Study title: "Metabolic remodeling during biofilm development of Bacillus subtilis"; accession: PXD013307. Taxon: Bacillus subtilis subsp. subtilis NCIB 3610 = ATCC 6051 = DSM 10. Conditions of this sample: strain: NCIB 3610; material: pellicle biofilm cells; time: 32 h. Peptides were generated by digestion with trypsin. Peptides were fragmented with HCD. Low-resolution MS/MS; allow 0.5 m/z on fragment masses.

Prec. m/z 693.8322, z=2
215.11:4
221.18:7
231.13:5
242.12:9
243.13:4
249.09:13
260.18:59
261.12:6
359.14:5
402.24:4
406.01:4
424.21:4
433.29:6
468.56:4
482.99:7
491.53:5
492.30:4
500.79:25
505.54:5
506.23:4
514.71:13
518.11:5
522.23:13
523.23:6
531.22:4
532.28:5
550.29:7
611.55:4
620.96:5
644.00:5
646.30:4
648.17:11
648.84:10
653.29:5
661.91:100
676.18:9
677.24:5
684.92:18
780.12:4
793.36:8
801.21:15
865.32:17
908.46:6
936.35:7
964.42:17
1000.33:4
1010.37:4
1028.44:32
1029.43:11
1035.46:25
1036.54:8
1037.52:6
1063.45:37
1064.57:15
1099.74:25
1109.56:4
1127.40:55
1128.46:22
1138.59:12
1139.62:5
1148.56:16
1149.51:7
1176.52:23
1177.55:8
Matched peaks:
ion	m/z
a2	221.18
b2-H2O	231.13
y2-H2O	242.12
b2	249.09
y2	260.18
y3	359.14
b8^2+	514.71
y4	522.23
y4 isotope	523.23
prec-H2O^2+	684.92
y6	793.36
b7	865.32
y7	908.46
b8-H2O	1010.37
b8	1028.44
b8 isotope	1029.43
b9-H2O	1109.56
b9	1127.40
b9 isotope	1128.46
y9	1138.59
y9 isotope	1139.62
Suggested sequence: M[Oxidation]TTEDRDYVIK (confidence 0.99)
Molecular formula: C58H95N15O22S
Theoretical neutral mass: 1385.6497 Da
Precursor mass error: +0.1 ppm
Share of listed intensity explained: 40%
Cleavages seen: 6 of 10
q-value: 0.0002
Protein: Aerobic glycerol-3-phosphate dehydrogenase (glpD, P18158)
Precursor neutral mass: 1385.650 Da
Order not fixed by the main ion series: M1-T2, T3-E4, R6-D7, I10-K11